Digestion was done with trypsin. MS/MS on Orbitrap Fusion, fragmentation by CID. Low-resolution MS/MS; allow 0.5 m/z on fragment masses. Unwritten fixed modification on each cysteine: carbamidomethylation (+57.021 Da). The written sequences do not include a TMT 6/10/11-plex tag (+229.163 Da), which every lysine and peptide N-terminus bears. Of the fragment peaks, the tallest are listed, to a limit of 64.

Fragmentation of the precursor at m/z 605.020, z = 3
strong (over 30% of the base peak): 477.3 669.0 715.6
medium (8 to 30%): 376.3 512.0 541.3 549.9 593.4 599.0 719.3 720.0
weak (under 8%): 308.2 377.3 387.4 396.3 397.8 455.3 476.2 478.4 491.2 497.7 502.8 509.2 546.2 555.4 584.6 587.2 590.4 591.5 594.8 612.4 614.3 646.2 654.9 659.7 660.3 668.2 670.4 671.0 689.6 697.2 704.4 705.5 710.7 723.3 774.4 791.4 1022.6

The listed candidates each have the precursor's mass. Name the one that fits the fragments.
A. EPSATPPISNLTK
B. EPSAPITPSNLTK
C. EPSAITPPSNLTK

Option A, EPSATPPISNLTK. Matches (b and y ions) = 10 for A, 8 for B and 8 for C.

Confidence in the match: very high, 99%
Fragment assignments: [(376.3, "y1"), (377.3, "y1 iso1"), (455.3, "b7 2+"), (477.3, "y2"), (478.4, "y2 iso1"), (512.0, "b8 2+"), (541.3, "y8-NH3 2+ or y8-H2O 2+"), (549.9, "y8 2+"), (555.4, "b9 2+"), (590.4, "y3"), (591.5, "y3 iso1"), (599.0, "prec-H2O 3+"), (669.0, "b11 2+"), (704.4, "y4"), (705.5, "y4 iso1"), (715.6, "b5"), (791.4, "y5"), (1022.6, "b8")]